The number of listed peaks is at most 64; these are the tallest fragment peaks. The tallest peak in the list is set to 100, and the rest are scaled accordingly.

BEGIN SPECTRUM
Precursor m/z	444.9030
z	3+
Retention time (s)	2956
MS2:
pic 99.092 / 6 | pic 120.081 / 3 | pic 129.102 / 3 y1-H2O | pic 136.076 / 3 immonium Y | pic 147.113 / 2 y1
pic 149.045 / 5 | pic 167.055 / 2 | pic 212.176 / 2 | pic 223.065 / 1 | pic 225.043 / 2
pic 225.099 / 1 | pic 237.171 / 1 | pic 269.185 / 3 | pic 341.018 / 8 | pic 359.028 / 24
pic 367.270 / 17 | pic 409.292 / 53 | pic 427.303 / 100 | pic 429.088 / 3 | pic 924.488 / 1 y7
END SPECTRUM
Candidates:
* LASHWEVSLYK	about even

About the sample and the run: Organism: Mus musculus. Conditions of this sample: material: nuclear extract; extract: GFP-trap immunoprecipitate. The protein sample was treated with trypsin for digestion. Data were collected with HCD fragmentation on Q Exactive HF-X.